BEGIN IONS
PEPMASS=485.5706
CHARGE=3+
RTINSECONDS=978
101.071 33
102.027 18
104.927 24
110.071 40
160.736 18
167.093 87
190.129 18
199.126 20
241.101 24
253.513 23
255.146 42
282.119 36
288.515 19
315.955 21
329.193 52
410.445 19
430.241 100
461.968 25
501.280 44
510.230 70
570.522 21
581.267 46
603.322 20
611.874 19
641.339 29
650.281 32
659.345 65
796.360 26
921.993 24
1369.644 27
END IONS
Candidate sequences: {"H[Carbamidomethyl]SLDASQGTATGPR": "weak, 55%", "[Carbamidomethyl]-HSLDASQGTATGPR": "very weak, 15%"}
Same sequence; the site is what is uncertain.
Ions assigned for the first candidate: 430.24: y(4) | 167.09: a(1) | 510.23: b(4) | 659.35: y(7) | 329.19: y(3) | 581.27: b(5) | 501.28: y(5) | 255.15: y(2)-NH3 | 110.07: immonium H | 282.12: b(2) | 101.07: immonium Q | 641.34: y(7)-H2O | 796.36: b(7)

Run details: The origin of the sample is Mus musculus. Sample details: strain: C2C12; material: differentiated myotubes, mitochondrial fraction; treatment: pulsed SILAC heavy arginine and lysine; time: 6 hours labelling. The peptides come from proteins digested with trypsin. Spectra from Q Exactive, fragmentation method HCD.